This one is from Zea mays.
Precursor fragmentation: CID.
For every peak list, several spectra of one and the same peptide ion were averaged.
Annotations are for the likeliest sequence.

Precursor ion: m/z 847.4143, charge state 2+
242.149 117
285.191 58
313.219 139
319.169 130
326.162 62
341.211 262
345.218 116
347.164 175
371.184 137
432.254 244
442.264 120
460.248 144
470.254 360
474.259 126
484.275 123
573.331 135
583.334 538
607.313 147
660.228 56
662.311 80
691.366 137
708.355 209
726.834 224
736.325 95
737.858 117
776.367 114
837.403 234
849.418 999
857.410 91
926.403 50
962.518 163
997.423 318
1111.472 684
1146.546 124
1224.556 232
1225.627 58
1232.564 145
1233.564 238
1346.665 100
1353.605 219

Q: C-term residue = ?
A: Arginine, R.

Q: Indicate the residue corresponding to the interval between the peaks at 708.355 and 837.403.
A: A difference of 129.048 is observed; it matches glutamate (E), residue mass 129.043.

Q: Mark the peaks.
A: 1111.472 y9+, 583.334 b6+, 470.254 b5+, 997.423 y8+, 341.211 b4+, 837.403 y7+, 1224.556 y10+, 726.834 y12++, 1353.605 y11+, 708.355 y6+, 607.313 y5+, 313.219 a4+, 442.264 a5+, 242.149 b3+, 345.218 y3+, 776.367 y13++, 857.410 b8+

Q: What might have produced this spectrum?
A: AAVVELNC(+57.02)ETDFVAR, probability 99%

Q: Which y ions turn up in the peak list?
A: y3, y5, y6, y7, y8, y9, y10, y11, y12 and y13.

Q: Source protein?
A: Elongation factor Ts, mitochondrial (EFTS, B4FHF0), residues 125 to 139.